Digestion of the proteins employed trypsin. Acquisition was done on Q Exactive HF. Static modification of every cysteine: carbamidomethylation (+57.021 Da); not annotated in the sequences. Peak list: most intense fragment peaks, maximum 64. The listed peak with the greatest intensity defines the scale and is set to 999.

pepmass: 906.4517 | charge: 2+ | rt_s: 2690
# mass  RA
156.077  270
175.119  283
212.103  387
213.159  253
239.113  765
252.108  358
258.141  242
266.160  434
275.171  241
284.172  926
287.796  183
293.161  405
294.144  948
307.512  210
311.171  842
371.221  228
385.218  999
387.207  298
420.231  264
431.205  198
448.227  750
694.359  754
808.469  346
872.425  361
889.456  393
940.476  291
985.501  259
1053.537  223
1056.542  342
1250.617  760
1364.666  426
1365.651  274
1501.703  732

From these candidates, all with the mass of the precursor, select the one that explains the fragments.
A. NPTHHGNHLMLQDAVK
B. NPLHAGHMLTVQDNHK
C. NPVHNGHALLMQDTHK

Option C.

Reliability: secure, 99%
Annotation: y2 284.17; y3 385.22; y7 872.43; y8 985.50; y9 1056.54; y11 1250.62; y12 1364.67; y13 1501.70; b2 212.10; b3 311.17; b4 448.23; b9 940.48; b10 1053.54; y2-H2O 266.16; b3-H2O 293.16; b3-NH3 294.14; b4-NH3 431.21; a4 420.23; internal TH 239.11; internal HN 252.11